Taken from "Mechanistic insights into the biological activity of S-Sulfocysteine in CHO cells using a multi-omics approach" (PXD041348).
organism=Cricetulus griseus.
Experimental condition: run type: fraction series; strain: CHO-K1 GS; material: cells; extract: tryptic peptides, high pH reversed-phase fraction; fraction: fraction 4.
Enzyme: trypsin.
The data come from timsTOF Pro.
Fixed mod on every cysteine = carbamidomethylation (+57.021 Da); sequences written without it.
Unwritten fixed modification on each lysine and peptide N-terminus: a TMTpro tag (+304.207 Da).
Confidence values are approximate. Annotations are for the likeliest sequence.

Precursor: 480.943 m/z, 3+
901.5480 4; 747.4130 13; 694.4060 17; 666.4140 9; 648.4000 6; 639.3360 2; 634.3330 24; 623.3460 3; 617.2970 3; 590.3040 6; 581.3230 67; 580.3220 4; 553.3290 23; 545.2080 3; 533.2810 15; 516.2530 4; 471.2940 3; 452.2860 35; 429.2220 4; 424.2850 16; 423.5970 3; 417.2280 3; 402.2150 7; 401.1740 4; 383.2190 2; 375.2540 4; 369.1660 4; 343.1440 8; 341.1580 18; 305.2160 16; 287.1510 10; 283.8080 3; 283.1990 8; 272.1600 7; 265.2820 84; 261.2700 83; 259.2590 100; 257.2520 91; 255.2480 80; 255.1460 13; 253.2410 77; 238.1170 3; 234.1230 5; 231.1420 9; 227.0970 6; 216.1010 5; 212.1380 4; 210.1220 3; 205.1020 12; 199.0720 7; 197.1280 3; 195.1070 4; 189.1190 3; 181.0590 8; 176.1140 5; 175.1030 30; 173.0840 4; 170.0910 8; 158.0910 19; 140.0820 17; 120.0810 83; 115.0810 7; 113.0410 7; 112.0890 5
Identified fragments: immonium F (120.0810), y1-NH3 (158.0910), y3(2+) (210.1220), y2-NH3 (255.1460), tag ion (305.2160), y3-NH3 (402.2150), a1 (424.2850), b1 (452.2860), y4-NH3 (516.2530), y4 (533.2810), a2 (553.3290), b2 (581.3230), y5-NH3 (617.2970), y5 (634.3330), a3 (666.4140), b3 (694.4060), y6 (747.4130)
Matches:
1. FELLTNFPR, probability 99%
PTMs: only the fixed ones
Elemental formula: C62[13C]7H106N14[15N]2O17
Share of listed intensity explained: 32%
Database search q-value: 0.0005